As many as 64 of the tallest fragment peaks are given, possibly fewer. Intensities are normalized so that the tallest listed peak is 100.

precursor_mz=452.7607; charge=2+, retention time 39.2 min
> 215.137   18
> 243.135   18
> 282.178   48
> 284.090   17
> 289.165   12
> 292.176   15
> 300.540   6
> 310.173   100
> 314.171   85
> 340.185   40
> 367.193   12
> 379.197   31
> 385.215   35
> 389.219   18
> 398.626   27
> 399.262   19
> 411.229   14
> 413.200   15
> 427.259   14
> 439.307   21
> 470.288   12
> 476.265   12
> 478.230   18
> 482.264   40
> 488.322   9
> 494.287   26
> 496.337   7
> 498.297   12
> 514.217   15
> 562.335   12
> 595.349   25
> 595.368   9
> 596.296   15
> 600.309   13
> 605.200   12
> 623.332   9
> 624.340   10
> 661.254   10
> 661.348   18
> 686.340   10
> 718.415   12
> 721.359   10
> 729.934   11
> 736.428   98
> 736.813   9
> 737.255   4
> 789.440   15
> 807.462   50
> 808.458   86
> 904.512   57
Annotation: 282.178 (b3) | 310.173 (y2) | 314.171 (internal-ALE) | 411.229 (b4) | 427.259 (internal-LEAL) | 482.264 (b5) | 595.349 (b6) | 623.332 (y5) | 718.415 (y6-H2O) | 736.428 (y6) | 789.440 (y7-H2O) | 807.462 (y7) | 904.512 (precursor)
Peptide matches:
* PALEALYK - near certain, 99%
Mods: none
Bond coverage: 6 of 7
Protein: N-acyl-L-amino acid amidohydrolase (CCNA_02900, A0A0H3CBR1)
Measured neutral mass: 903.507 Da
Cleavage: one end was not made by the enzyme
Stretches of unproven order: Y7-K8

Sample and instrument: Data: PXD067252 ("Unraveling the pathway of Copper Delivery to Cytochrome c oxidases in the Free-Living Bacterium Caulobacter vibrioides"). The analysed material came from Caulobacter vibrioides NA1000. The sample: strain: NA1000; material: whole cells. Cleavage enzyme: trypsin. What were the spectra measured on? timsTOF Pro.